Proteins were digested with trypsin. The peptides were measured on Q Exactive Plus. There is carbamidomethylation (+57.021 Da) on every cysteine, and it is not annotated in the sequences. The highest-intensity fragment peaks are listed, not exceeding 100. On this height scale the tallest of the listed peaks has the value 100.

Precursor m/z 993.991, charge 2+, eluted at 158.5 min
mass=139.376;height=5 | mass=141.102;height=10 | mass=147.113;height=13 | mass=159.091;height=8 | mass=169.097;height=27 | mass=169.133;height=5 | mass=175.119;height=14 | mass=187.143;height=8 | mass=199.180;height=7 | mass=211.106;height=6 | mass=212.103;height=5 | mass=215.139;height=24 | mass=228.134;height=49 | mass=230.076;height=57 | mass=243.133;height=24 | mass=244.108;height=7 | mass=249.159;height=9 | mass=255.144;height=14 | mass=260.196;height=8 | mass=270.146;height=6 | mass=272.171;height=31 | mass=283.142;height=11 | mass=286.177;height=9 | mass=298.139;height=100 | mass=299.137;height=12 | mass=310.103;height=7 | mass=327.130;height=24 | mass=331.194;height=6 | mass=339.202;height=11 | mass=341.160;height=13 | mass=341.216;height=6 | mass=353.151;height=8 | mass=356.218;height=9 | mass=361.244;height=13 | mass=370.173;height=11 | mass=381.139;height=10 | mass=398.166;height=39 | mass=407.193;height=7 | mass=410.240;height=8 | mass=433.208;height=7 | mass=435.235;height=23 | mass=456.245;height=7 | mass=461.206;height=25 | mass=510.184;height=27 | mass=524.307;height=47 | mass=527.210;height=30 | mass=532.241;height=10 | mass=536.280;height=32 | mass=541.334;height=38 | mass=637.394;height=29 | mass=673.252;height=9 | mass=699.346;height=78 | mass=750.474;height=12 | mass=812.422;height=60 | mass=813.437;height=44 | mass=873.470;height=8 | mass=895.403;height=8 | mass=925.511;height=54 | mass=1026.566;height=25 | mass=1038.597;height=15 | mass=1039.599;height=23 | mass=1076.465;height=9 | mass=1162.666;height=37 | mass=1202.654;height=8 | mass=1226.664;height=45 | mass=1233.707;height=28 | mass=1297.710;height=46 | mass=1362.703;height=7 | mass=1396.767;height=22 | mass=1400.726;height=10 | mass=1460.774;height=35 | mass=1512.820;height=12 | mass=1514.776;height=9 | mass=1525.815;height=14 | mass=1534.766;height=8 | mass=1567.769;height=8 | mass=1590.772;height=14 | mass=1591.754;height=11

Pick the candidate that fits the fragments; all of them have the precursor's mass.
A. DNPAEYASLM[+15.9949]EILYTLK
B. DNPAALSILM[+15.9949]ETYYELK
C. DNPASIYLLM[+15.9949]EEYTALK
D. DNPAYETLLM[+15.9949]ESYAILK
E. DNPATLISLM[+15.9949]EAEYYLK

DNPAEYASLM[+15.9949]EILYTLK (A).

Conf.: 99%
Assigned peaks: {"147.113": "y(1) +K", "260.196": "y(2) +L", "361.244": "y(3) +T", "524.307": "y(4) +Y", "637.394": "y(5) +L", "750.474": "y(6) +I", "1026.566": "y(8) +M[+15.9949]E", "1226.664": "y(10) +SL", "1297.710": "y(11) +A", "1460.774": "y(12) +Y", "230.076": "b(2) +DN", "327.130": "b(3) +P", "398.166": "b(4) +A", "527.210": "b(5) +E", "1162.666": "y(10)-CH4SO", "1233.707": "y(11)-CH4SO", "1396.767": "y(12)-CH4SO", "1525.815": "y(13)-CH4SO", "310.103": "b(3)-NH3", "381.139": "b(4)-NH3", "510.184": "b(5)-NH3", "673.252": "b(6)-NH3", "299.137": "a(3)", "370.173": "a(4)", "283.142": "NPA internal", "298.139": "PAE internal", "356.218": "EIL internal", "461.206": "PAEY internal", "532.241": "PAEYA internal"}